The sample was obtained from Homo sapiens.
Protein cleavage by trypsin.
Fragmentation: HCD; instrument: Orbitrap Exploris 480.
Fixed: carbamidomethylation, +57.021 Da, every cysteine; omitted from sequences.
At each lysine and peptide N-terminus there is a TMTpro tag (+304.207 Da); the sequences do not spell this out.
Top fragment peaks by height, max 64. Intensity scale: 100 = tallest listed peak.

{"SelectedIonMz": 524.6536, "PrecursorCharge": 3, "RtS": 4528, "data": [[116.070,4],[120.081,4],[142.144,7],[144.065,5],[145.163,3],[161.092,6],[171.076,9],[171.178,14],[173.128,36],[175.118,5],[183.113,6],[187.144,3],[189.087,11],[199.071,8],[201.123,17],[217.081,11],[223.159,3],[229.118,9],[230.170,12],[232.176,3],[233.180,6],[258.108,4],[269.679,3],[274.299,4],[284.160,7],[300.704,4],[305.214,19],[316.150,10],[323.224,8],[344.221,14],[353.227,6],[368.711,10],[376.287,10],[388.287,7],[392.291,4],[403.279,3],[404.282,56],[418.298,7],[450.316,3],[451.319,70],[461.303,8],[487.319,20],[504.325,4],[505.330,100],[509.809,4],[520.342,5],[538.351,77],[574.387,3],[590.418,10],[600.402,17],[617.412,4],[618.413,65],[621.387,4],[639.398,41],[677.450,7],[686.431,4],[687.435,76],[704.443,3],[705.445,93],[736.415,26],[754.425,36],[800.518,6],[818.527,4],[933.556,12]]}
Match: no confident match